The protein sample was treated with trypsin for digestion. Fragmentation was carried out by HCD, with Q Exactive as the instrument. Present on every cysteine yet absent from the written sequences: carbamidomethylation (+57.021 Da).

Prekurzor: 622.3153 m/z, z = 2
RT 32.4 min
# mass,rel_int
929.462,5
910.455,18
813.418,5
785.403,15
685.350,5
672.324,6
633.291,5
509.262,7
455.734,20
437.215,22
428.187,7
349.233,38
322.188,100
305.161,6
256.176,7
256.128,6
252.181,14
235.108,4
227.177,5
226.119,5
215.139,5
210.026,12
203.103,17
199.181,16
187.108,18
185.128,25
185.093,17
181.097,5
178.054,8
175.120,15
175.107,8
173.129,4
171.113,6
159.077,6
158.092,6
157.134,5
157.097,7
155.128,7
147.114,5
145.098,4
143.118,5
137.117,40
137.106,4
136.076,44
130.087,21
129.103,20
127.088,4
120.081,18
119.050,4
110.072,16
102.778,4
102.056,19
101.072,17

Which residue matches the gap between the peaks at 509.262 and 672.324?
Difference 163.062, in line with tyrosine (Y) (residue mass 163.063).

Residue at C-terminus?
The residue is lysine (K).

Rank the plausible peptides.
TTANAIYCPPK[Label:13C(6)15N(2)]
Estimated confidence: very high

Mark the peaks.
* 136.076 = imm Y
* 137.117 = y1-H2O
* 155.128 = y1
* 175.107 = a2
* 185.093 = b2-H2O
* 203.103 = b2
* 252.181 = y2
* 256.128 = b3-H2O
* 349.233 = y3
* 509.262 = y4
* 672.324 = y5
* 785.403 = y6

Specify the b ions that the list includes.
b2.